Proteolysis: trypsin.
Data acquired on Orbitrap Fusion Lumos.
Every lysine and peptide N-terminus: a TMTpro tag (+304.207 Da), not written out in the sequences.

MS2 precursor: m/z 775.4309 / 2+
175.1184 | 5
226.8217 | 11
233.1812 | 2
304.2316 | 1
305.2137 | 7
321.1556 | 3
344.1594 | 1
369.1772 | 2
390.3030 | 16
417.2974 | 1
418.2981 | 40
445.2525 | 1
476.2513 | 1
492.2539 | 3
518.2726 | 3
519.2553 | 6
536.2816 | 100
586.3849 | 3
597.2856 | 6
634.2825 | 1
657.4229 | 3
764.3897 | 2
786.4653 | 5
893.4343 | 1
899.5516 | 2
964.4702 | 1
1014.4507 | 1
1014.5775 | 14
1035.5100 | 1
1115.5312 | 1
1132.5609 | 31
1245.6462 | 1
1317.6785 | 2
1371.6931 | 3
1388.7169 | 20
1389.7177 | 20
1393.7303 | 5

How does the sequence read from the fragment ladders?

The precursor at m/z 775.4309 with charge 2+ has a neutral mass of 1548.847 Da.

y ladder from the C-terminus, baseline water + proton = 19.018:
y1 175.1184: +156.1006 = R
y(n) 536.2816: +361.1632 = an open gap
y(n) 764.3897: +228.1081 = tentatively D + L/I, or E + V, or M + P, order unknown
y(n) 893.4343: +129.0446 = E
y(n) 964.4702: +71.0359 = A
y(n) 1035.5100: +71.0398 = A
y(n) 1132.5609: +97.0509 = P
Step from the final y ion to the whole peptide (MH+): 417.29 = L/I with the terminal +304.21

With a proton (1.007) as the starting point, the b ladder from the N-terminus reads:
b1 418.2981: +417.2908 = L/I with the terminal +304.21
b3 586.3849: +168.0868 = tentatively A + P, order unknown
b4 657.4229: +71.0380 = A
b5 786.4653: +129.0424 = E
b6 899.5516: +113.0863 = L/I
b7 1014.5775: +115.0259 = D

Sequence with mass gaps: LPAAELD[gap 361.1632]R. Mass does not tell L from I, so L stands for either.

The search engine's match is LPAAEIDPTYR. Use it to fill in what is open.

The gap of 361.1632 is PTY, calculated 361.164.
Its calculated mass is 1548.847 Da, and the precursor gives 1548.847.

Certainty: 99%
Peak labels: 175.1184 [y1] | 305.2137 [whole tag] | 321.1556 [y2-17] | 369.1772 [internal PAAE] | 390.3030 [a1] | 418.2981 [b1] | 518.2726 [y4-18] | 519.2553 [y4-17] | 536.2816 [y4] | 586.3849 [b3] | 597.2856 [internal PAAEID] | 634.2825 [y5-17] | 657.4229 [b4] | 764.3897 [y6] | 786.4653 [b5] | 893.4343 [y7] | 899.5516 [b6] | 964.4702 [y8] | 1014.5775 [b7] | 1035.5100 [y9] | 1115.5312 [y10-17] | 1132.5609 [y10]